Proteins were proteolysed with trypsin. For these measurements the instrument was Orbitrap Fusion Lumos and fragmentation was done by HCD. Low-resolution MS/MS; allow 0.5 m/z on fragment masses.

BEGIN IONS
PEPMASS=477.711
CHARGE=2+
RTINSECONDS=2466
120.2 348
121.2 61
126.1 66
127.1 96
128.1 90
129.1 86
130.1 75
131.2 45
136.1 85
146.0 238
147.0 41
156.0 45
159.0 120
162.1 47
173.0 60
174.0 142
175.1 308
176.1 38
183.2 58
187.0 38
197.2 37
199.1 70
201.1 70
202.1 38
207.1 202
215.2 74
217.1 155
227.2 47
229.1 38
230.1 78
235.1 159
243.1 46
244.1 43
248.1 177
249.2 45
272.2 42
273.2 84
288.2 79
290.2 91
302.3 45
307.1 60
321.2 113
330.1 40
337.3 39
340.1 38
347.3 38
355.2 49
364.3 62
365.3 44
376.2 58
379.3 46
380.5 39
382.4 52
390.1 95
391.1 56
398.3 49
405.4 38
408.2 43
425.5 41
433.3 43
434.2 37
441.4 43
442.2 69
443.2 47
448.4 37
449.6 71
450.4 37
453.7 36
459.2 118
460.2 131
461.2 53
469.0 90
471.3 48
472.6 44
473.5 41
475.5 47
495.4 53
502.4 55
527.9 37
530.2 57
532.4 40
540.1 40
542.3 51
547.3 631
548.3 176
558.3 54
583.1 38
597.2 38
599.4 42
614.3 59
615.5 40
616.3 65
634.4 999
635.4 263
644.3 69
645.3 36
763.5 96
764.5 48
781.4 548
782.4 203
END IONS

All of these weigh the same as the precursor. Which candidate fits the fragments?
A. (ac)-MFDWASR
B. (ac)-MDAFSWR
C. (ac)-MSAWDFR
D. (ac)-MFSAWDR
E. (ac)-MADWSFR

Answer: D
The matched b and y ions number 6 for A, 5 for B, 5 for C, 9 for D and 5 for E.

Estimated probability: 95%
Labelled peaks: y5 634.4, y4 547.3, y6 781.4, F immonium 120.2, y1 175.1, y5 iso1 635.4, a1 146.0, y6 iso1 782.4, y4 iso1 548.3, b1 174.0, W immonium 159.0, y3-NH3 459.2, b2 321.2, b3-H2O 390.1, y2 290.2, p-H2O^2 469.0, y2-NH3 273.2, y5-H2O 616.3, y4-NH3 530.2, b3 408.2, y2-H2O 272.2